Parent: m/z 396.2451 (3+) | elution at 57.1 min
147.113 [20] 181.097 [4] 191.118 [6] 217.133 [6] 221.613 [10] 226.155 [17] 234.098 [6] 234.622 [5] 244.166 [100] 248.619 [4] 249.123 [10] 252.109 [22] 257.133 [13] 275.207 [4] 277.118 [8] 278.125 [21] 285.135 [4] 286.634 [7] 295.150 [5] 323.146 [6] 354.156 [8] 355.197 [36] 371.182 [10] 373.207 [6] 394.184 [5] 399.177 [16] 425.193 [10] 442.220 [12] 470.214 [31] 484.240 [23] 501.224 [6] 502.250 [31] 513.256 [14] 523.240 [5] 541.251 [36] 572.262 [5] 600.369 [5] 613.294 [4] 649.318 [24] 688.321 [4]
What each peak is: 147.113 -> y1 | 275.207 -> y2 | 600.369 -> y5 | 373.207 -> y3-NH3 | 217.133 -> a2
Putative peptide: PFTIKPLDKK - tentative

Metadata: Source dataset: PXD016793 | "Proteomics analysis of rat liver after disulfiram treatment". The sample was obtained from Rattus norvegicus. The sample: strain: Sprague-Dawley; material: liver; treatment: disulfiram; dose: 100 mg/kg body weight; medium: standard diet; time: 12 weeks. The proteins were cleaved with trypsin. Spectra were acquired by HCD fragmentation; the instrument was Q Exactive.